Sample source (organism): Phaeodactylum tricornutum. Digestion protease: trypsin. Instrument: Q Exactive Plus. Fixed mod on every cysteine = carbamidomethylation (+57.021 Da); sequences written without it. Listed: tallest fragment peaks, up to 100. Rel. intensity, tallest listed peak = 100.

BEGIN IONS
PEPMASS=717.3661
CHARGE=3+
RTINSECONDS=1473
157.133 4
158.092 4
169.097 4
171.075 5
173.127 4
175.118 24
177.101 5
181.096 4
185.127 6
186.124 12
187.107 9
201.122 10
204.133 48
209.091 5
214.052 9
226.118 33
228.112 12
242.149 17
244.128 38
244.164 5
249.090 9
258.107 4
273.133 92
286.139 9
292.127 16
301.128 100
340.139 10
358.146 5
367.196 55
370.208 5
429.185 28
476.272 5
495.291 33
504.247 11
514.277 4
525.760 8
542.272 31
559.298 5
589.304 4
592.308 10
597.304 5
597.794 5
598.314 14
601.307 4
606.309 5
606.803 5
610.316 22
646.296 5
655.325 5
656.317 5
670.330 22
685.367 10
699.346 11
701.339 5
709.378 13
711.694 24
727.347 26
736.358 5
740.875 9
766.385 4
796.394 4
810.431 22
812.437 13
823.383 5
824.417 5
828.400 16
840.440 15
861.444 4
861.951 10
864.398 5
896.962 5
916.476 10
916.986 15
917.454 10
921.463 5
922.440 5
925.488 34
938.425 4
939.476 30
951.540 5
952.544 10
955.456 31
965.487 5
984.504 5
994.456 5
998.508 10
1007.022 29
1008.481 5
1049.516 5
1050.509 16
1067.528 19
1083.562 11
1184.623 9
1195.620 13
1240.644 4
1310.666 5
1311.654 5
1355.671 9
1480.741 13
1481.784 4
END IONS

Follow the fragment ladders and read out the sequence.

For the precursor at m/z 717.3661 in charge state 3+, the neutral mass is 2149.076 Da.

Start at 19.018 (water plus a proton) and follow the y series from the C-terminus:
y2 204.133: +185.115 = maybe G + K; order not shown
y3 367.196: +163.063 = Y
y4 495.291: +128.095 = K
y5 610.316: +115.025 = D
y6 709.378: +99.062 = V
y7 810.431: +101.053 = T
y8 939.476: +129.045 = E
y9 1067.528: +128.052 = Q
y10 1195.620: +128.092 = K
y11 1310.666: +115.046 = D
What is left from the last y ion to MH+: 839.42 = a stretch of undetermined residues

b ions read from the N-terminal end; the starting point is a proton (1.007):
b2 301.128: +300.121 = maybe H + Y, or N + W; order not shown
b3 358.146: +57.018 = G
b4 429.185: +71.039 = A
b5 542.272: +113.087 = L/I
b6 670.330: +128.058 = Q
b7 727.347: +57.017 = G
b8 840.440: +113.093 = L/I
b9 955.456: +115.016 = D
b10 1083.562: +128.106 = K

What the steps support is <300.121>GALQGLDKQETVDKY<185.115>; they leave the rest open. I and L are not distinguished.

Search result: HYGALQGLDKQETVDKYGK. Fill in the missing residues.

- HY: calculated 300.122, observed 300.121
- GK: calculated 185.116, observed 185.115
Total: 2149.080 Da calculated, 2149.076 Da from the precursor.

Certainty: 99%
Peaks accounted for:
204.133: y2
367.196: y3
495.291: y4
610.316: y5
709.378: y6
810.431: y7
939.476: y8
1067.528: y9
1195.620: y10
598.314: y10^2
1310.666: y11
1480.741: y13
740.875: y13^2
861.444: y15^2
896.962: y16^2
925.488: y17^2
1007.022: y18^2
301.128: b2
358.146: b3
429.185: b4
542.272: b5
670.330: b6
727.347: b7
840.440: b8
955.456: b9
1083.562: b10
606.309: b11^2
828.400: b15^2
186.124: y2-H2O
187.107: y2-NH3
592.308: y5-H2O
921.463: y8-H2O
922.440: y8-NH3
1049.516: y9-H2O
1050.509: y9-NH3
525.760: y9-NH3^2
589.304: y10-H2O^2
796.394: y14-NH3^2
916.476: y17-H2O^2
916.986: y17-NH3^2
998.508: y18-NH3^2
340.139: b3-H2O
938.425: b9-NH3
597.304: b11-H2O^2
597.794: b11-NH3^2
965.487: b17-NH3^2
273.133: a2
514.277: a5
812.437: a8
711.694: prec-NH3^3
157.133: internal-AL-CO
173.127: internal-TV-CO
185.127: internal-AL
201.122: internal-TV
242.149: internal-LQ
244.128: internal-DK
258.107: internal-QE
286.139: internal-GLD
292.127: internal-YGA
370.208: internal-GALQ